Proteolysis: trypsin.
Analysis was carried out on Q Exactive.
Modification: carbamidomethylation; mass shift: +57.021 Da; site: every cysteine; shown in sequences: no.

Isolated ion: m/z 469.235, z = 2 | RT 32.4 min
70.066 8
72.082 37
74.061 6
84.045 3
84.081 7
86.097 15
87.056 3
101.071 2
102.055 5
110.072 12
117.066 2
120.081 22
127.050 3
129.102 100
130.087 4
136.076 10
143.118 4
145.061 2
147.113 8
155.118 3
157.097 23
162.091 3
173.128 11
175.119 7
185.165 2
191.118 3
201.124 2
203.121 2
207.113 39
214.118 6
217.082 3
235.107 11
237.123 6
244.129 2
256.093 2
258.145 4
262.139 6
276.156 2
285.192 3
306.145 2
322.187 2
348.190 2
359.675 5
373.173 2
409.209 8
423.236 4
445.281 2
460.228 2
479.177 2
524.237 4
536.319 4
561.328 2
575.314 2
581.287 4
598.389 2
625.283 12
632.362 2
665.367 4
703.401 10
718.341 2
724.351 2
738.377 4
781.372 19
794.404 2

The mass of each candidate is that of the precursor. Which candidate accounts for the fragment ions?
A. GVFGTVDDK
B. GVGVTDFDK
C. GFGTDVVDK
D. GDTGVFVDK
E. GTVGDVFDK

The answer is GVGVTDFDK, option B.

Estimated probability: 99%
Marked peaks: 147.113 = y1; 262.139 = y2; 409.209 = y3; 524.237 = y4; 625.283 = y5; 724.351 = y6; 781.372 = y7; 157.097 = b2; 214.118 = b3; 130.087 = y1-NH3; 244.129 = y2-H2O; 129.102 = a2; 460.228 = precursor-H2O++; 173.128 = internal-VT-CO; 201.124 = internal-VT; 217.082 = internal-TD; 258.145 = internal-GVT; 373.173 = internal-GVTD; 479.177 = internal-TDFD; 72.082 = imm. V; 74.061 = imm. T; 84.081 = imm. K-NH3; 120.081 = imm. F
Likely co-fragmented peptide: SFAAATLEK [z=2] - 235.107 = b2; 276.156 = y2; 306.145 = b3; 561.328 = y5; 632.362 = y6; 703.401 = y7